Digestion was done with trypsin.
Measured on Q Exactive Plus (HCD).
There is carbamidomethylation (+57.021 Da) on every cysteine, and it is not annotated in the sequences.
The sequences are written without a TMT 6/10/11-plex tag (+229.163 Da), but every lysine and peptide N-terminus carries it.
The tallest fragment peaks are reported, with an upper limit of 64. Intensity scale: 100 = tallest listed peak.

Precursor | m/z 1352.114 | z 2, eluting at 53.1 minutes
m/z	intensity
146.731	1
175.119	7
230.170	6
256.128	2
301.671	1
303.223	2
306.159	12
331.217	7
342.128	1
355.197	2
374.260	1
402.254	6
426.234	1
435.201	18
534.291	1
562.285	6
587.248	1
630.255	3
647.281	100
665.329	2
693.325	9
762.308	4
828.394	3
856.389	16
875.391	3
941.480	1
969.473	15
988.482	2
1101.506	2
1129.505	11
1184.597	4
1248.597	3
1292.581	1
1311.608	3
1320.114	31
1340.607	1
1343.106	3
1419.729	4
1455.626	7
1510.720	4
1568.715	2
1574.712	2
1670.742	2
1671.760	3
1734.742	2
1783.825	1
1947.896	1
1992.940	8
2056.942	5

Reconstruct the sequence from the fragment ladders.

A precursor at m/z 1352.114 with charge 2+ means a neutral mass of 2702.213 Da.

In the y series, reading runs from the C-terminus and begins at water plus a proton (19.018):
y1 175.119: +156.101 = R
y2 306.159: +131.040 = M
y3 435.201: +129.042 = E
y5 647.281: +212.080 = maybe D + P; order not shown
y6 762.308: +115.027 = D
y7 875.391: +113.083 = L/I
y8 988.482: +113.091 = L/I
y10 1248.597: +260.115 = maybe L/I + M(+15.99), or P + Y; order not shown
y ion 1574.712: +326.115 = perhaps Y + Y
y ion 1734.742: +160.030 = C(+57.02)
Last y ion to MH+: 968.48 = a gap, left open

b series | from N-terminus | start H+ (1.007):
b1 331.217: +330.210 = T with the terminal +229.16
b2 402.254: +71.037 = A
b3 562.285: +160.031 = C(+57.02)
b4 693.325: +131.040 = M
b5 856.389: +163.064 = Y
b6 969.473: +113.084 = L/I
b7 1129.505: +160.032 = C(+57.02)
b9 1340.607: +211.102 = maybe N + P; order not shown
b10 1455.626: +115.019 = D
b11 1568.715: +113.089 = L/I
b ion 2056.942: +488.227 = a gap, left open

b 1568.715 plus y 988.482 differs from the neutral mass plus two protons by 147.03 = M(+15.99)

Combined: TACMYLC[211.102 Da]DLM[Oxidation]LLD[212.080 Da]EMR. These steps give only the mass of each gap. Mass does not tell L from I, so L stands for either.

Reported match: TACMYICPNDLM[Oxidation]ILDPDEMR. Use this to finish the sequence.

- PN: calculated 211.096, observed 211.102
- PD: calculated 212.080, observed 212.080
Calculated mass 2702.209 Da; observed 2702.213 Da.

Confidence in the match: 99%
Assigned peaks:
mz,ion
175.119,y1
306.159,y2
435.201,y3
647.281,y5
762.308,y6
875.391,y7
988.482,y8
1248.597,y10
1574.712,y13
1734.742,y14
331.217,b1
402.254,b2
562.285,b3
693.325,b4
856.389,b5
969.473,b6
1129.505,b7
1340.607,b9
1455.626,b10
1568.715,b11
2056.942,b15
630.255,y5-NH3
1184.597,y10-CH4SO
1510.720,y13-CH4SO
1670.742,y14-CH4SO
1783.825,y15-CH4SO
1992.940,b15-CH4SO
303.223,a1
374.260,a2
534.291,a3
665.329,a4
828.394,a5
941.480,a6
1101.506,a7
1320.114,p-CH4SO 2+
1343.106,p-H2O 2+
342.128,int PDE
587.248,int PNDLM[Oxidation]
230.170,tag ion